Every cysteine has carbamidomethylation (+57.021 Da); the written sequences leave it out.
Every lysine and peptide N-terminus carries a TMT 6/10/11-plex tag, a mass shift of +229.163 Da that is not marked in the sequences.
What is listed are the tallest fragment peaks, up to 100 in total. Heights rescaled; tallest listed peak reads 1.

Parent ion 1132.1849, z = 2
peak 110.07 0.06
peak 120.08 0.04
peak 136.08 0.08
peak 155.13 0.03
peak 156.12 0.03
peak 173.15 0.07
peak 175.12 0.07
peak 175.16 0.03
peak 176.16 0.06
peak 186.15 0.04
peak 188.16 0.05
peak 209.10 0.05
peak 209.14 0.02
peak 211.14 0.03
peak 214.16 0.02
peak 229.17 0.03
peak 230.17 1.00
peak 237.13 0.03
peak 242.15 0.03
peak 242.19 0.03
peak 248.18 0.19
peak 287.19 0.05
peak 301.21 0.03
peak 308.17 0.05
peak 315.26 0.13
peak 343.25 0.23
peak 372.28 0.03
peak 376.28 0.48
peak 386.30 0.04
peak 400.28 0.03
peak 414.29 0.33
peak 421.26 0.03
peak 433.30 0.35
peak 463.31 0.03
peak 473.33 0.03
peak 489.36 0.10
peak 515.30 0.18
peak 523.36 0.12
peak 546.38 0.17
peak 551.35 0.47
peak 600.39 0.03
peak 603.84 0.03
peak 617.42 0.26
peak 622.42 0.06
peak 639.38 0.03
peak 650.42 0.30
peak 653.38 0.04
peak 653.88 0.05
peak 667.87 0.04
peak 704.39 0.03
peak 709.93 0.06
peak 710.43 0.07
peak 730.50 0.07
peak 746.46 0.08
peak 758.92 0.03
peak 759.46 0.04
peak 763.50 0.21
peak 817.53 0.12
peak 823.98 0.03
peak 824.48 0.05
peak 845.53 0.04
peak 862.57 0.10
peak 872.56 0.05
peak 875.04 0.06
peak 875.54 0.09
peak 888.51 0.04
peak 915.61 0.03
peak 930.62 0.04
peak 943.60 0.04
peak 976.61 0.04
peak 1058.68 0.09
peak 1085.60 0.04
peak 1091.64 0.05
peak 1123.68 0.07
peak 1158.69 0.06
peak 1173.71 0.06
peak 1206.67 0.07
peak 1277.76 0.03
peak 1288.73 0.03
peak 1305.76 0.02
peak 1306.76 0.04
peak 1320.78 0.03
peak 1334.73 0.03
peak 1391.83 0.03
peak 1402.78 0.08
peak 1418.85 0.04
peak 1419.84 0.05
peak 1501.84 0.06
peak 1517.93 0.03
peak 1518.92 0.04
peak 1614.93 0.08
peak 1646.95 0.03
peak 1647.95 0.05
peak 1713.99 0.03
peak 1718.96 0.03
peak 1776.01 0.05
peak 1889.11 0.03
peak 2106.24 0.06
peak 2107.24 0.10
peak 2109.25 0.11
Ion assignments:
376.28	y1
489.36	y2
617.42	y3
746.46	y4
845.53	y5
1320.78	y9
875.04	y11(2+)
287.19	b1
400.28	b2
515.30	b3
872.56	b4
943.60	b5
1158.69	b7
1305.76	b8
653.38	b8(2+)
1418.85	b9
709.93	b9(2+)
759.46	b10(2+)
1646.95	b11
823.98	b11(2+)
600.39	y3-NH3
1288.73	b8-NH3
372.28	a2
915.61	a5
1277.76	a8
1123.68	precursor-NH3(2+)
120.08	imm F
230.17	whole tag
653.88	b8(2+) M+1
710.43	b9(2+) M+1
824.48	b11(2+) M+1
875.54	y11(2+) M+1
1419.84	b9 M+1
1647.95	b11 M+1
Proposed sequence: GIDKATNFLVEQIK - confident
Mods: only the fixed ones; Mass error: -0.2 ppm; Explained intensity: 39%; Cleavages seen: 12 of 13; Neutral mass: 2262.355 Da; Stretches of unproven order: T6-N7

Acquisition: Material from Synechococcus elongatus PCC 7942 = FACHB-805 was analysed. Conditions of this sample: strain: PCC 7942. Cleavage enzyme: trypsin. The measurements were made on Q Exactive HF.